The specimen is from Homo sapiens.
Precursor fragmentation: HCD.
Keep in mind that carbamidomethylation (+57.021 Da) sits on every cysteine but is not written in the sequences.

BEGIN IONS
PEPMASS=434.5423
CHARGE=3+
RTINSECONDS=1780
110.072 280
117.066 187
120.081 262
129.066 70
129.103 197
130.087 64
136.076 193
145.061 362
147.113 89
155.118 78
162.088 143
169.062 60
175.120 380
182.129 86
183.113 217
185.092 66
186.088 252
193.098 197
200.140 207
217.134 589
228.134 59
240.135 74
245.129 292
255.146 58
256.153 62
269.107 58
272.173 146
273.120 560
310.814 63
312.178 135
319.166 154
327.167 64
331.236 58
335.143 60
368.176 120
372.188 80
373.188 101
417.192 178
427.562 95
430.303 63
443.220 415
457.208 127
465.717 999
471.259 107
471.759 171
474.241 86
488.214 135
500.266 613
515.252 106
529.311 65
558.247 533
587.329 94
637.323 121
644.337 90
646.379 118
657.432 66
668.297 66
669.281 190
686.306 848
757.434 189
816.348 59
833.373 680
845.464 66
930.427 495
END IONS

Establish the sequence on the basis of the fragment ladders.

In neutral form, the 3+ precursor at m/z 434.5423 has a mass of 1300.605 Da.

y series, read from the C-terminus, beginning at water plus a proton (19.018):
y1 175.120: +156.102 = R
y2 312.178: +137.058 = H
y3 443.220: +131.042 = M
y4 558.247: +115.027 = D
y5 686.306: +128.059 = Q
y6 833.373: +147.067 = F
y7 930.427: +97.054 = P
Mass difference, last y ion to MH+: 371.19 = a stretch that the mass alone does not identify

The b ladder begins at 1.007 (a proton) and is read from the N-terminus:
b2 145.061: +144.054 = maybe G + S; order not shown
b3 273.120: +128.059 = Q
b4 372.188: +99.068 = V

Result: <144.054>QVPFQDMHR, incomplete where a mass is shown.

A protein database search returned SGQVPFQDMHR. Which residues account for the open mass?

SG accounts for the 144.054 gap (calc. 144.053).
Calculated mass 1300.598 Da; observed 1300.605 Da.

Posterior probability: 0.99
Ions assigned:
- y1 +R, 175.120
- y2 +H, 312.178
- y3 +M, 443.220
- y4 +D, 558.247
- y5 +Q, 686.306
- y6 +F, 833.373
- y6^2+, 417.192
- y7 +P, 930.427
- y7^2+, 465.717
- y8^2+ +V, 515.252
- b2 +SG, 145.061
- b3 +Q, 273.120
- b4 +V, 372.188
- y5-H2O, 668.297
- y5-NH3, 669.281
- y5-NH3^2+, 335.143
- y6-NH3, 816.348
- y7-NH3^2+, 457.208
- a2, 117.066
- int. GQ, 186.088
- int. QV-CO, 200.140
- int. PF-CO, 217.134
- int. QV, 228.134
- int. PF, 245.129
- int. MH, 269.107
- int. PFQ, 373.188
- int. PFQD, 488.214
- immonium H, 110.072
- immonium F, 120.081